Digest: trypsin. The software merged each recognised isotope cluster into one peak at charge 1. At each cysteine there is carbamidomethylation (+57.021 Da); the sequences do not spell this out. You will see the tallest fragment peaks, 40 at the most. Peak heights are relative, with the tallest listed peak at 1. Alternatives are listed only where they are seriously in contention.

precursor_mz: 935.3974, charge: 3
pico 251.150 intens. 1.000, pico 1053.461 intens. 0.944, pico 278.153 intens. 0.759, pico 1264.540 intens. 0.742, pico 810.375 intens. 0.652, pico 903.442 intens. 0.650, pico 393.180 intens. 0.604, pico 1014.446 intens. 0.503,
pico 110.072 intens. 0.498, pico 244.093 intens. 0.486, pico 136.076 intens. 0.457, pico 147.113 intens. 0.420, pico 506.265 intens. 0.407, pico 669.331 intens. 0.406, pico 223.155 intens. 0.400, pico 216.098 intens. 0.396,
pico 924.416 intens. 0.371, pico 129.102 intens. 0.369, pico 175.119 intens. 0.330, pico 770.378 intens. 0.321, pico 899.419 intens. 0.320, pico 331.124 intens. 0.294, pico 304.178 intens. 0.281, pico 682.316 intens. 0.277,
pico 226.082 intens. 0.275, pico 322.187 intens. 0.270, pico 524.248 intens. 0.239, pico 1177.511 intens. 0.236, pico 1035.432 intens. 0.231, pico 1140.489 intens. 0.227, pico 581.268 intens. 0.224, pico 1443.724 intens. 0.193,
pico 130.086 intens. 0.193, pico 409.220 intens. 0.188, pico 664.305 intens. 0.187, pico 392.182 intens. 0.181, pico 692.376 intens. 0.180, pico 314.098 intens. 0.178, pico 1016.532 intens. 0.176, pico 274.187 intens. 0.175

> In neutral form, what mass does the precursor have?
It is 2803.170 Da, since (m/z − 1.00728) × 3 gives that value.

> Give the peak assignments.
ion	m/z
y(1) +K	147.113
y(2) +M	278.153
y(3) +D	393.180
y(4) +L	506.265
y(5) +Y	669.331
y(6) +T	770.378
y(7) +E	899.419
y(8) +D	1014.446
y(9) +Y	1177.511
y(10) +S	1264.540
b(2) +HL	251.150
b(3) +A	322.187
b(4) +S	409.220
y(1)-H2O	129.102
y(1)-NH3	130.086
b(3)-H2O	304.178
b(7)-NH3	664.305
a(2)	223.155
int SQ	216.098
int NE-H2O	226.082
int NE	244.093
int NES	331.124
int YLD	392.182
Imm-H	110.072
Imm-Y	136.076

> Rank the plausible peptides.
HLASNGTQNESQDSASYDETYLDMK - highly likely, 90%

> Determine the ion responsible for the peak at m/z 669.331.
For m/z 669.331, the assignment is y(5): the last 5 residues (YLDMK), charge 1+.

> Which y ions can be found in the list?
y1, y2, y3, y4, y5, y6, y7, y8, y9 and y10.

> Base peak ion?
You are looking at b(2) at m/z 251.150, which corresponds to the first 2 residues (HL), charge 1+.

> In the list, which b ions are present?
b2, b3 and b4.